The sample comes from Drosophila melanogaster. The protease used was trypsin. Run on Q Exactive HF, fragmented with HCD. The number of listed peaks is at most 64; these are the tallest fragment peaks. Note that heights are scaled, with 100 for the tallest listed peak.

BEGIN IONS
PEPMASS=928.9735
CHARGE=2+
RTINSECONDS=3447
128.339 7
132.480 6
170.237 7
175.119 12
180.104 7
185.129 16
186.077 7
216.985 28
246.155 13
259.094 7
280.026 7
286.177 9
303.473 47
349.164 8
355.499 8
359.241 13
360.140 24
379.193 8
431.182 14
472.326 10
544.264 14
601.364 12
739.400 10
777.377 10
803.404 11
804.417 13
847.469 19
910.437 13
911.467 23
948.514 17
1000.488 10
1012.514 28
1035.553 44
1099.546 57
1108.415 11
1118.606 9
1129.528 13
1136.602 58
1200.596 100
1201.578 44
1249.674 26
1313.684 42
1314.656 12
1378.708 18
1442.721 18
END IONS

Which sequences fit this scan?
1) IATEELTSTYM(+15.99)EIIAR (secure, 99%)

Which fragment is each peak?
175.12 → y1
246.16 → y2
359.24 → y3
472.33 → y4
601.36 → y5
911.47 → y7
1012.51 → y8
1099.55 → y9
1200.60 → y10
1313.68 → y11
1442.72 → y12
185.13 → b2
286.18 → b3
544.26 → b5
847.47 → y7-CH4SO
948.51 → y8-CH4SO
1035.55 → y9-CH4SO
1136.60 → y10-CH4SO
1249.67 → y11-CH4SO
777.38 → y13-H2O^2+
259.09 → internal EE
360.14 → internal TEE